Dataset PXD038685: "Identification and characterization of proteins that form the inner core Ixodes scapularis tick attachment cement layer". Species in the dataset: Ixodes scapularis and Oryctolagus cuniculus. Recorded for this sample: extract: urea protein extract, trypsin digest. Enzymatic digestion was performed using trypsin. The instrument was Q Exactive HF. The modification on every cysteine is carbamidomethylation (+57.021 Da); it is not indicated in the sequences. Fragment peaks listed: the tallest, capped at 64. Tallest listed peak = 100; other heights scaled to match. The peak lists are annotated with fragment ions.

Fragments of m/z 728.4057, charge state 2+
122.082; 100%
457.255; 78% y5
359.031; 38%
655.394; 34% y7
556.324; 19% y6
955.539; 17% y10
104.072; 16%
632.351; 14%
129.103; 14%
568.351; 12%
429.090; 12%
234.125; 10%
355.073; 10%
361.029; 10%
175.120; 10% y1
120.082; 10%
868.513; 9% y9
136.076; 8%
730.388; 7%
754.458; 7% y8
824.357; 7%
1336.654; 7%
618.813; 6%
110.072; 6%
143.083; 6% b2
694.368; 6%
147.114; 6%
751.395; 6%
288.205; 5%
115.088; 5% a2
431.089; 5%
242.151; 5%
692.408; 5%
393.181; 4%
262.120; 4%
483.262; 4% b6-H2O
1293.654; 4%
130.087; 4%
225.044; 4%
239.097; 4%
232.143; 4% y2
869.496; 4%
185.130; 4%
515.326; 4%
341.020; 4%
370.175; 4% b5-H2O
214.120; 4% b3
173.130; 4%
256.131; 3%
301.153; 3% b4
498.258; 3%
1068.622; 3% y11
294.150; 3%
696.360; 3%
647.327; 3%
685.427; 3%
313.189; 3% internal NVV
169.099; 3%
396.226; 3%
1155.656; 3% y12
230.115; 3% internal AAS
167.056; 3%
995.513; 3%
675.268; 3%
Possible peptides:
#1 AAASSLSNVVVPGAGR, near certain
Mods: none; Formula: C61H106N20O21; Calculated mass: 1454.7841 Da; Matched intensity: 35%; Bond coverage: 12 of 15; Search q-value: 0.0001; Protein: Cuticular protein, putative (8023872, B7P321); Protein positions: 142-157